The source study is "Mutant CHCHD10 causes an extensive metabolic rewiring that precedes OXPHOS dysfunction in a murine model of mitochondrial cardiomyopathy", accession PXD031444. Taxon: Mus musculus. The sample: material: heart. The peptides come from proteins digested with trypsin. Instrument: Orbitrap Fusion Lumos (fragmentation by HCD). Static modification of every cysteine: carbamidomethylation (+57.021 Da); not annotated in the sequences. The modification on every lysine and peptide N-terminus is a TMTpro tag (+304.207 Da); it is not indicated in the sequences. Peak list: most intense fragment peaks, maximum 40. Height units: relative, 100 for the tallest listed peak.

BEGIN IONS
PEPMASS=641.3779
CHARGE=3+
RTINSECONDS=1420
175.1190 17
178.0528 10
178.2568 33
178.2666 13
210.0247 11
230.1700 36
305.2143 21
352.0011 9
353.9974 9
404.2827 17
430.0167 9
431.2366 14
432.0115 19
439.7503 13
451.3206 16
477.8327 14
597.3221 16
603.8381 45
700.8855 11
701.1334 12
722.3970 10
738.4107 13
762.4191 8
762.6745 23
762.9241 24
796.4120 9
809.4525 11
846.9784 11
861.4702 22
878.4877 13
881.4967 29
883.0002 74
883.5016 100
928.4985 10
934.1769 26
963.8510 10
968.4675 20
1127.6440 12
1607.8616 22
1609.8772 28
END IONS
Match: YEAQGDKAK (0.90)
PTMs: only the fixed ones
Monoisotopic mass: 1921.1091 Da
Precursor error: +1.5 ppm
Explained intensity: 13%
Backbone bonds with an ion: 5 of 8
From protein: Vacuolar protein sorting-associated protein 4B (Vps4b, P46467)
Location: 47-55
Taxon: Mus musculus
Annotated peaks: intact tag at 305.2143, y1 at 451.3206, y3^2+ at 477.8327, b2 at 597.3221, b7^2+ at 700.8855, b4 at 796.4120, b6 at 968.4675